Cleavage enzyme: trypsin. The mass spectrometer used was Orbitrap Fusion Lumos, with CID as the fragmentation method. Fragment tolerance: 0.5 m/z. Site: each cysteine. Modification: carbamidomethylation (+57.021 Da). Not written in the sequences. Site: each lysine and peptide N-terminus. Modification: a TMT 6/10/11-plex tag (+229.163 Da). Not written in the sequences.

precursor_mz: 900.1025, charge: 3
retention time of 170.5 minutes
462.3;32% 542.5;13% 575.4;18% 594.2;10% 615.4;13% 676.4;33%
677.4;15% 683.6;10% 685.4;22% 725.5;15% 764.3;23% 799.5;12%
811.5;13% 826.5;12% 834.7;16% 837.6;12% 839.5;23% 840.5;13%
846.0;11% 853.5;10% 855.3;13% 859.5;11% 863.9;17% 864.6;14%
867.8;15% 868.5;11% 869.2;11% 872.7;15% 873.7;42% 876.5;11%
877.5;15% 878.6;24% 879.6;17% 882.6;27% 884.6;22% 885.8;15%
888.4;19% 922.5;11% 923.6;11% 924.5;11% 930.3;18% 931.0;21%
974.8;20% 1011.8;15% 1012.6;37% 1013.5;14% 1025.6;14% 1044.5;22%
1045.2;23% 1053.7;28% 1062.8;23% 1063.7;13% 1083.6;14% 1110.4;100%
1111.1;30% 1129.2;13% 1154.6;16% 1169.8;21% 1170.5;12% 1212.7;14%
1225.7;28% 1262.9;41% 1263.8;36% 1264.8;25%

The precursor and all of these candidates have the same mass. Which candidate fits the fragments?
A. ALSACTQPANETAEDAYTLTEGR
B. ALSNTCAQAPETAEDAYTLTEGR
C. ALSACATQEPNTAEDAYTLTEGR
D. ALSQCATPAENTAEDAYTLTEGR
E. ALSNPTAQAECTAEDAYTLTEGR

(E)
The b and y ions that match come to 10 for A, 9 for B, 8 for C, 9 for D and 12 for E.

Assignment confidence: secure
Annotated peaks: {"y4": 462.3, "y5": 575.4, "y6": 676.4, "y7": 839.5, "y9": 1025.6, "y10": 1154.6, "b4": 615.4, "b7": 884.6, "b8": 1012.6, "b9": 1083.6, "b10": 1212.7, "b14 2+": 837.6, "b18 2+": 1062.8, "b20 2+": 1169.8, "b22 2+": 1262.9, "b18-H2O 2+": 1053.7, "b19-H2O 2+": 1110.4, "y6 isotope": 677.4, "y7 isotope": 840.5, "b7 isotope": 885.8, "b8 isotope": 1013.5}